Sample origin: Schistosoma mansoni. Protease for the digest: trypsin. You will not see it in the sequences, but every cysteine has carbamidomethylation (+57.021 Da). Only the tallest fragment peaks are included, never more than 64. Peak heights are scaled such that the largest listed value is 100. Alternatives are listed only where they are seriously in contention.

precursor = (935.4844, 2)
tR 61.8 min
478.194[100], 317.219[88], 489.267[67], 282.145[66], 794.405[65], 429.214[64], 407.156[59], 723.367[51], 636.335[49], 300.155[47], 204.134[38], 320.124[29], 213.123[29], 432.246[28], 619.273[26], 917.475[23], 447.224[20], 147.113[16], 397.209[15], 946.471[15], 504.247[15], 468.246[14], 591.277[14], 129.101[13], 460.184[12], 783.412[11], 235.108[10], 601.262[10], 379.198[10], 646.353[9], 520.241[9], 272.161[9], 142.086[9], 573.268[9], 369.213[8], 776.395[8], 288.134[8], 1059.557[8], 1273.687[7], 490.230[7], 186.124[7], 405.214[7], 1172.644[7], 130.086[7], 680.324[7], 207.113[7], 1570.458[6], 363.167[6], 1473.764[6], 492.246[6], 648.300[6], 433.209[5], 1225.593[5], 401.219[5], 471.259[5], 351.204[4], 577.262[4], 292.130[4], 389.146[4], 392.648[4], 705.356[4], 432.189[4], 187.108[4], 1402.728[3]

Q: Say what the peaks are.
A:
y1: 147.113
b4: 397.209
y9: 946.471
b5: 468.246
y1-H2O: 129.101
y8: 783.412
b4-H2O: 379.198
y7: 646.353
a4: 369.213
y10: 1059.557
y12: 1273.687
y11: 1172.644
y1-NH3: 130.086
b7-H2O: 680.324
y14: 1473.764
y13: 1402.728

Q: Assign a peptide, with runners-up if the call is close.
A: [Gln->pyro-Glu]-QVSVAETLIYHGASVNAK (probable)

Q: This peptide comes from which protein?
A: ANK_REP_REGION domain-containing protein (A0A5K4F8D2), residues 455 to 472; it is shared, with other genes numbering 1.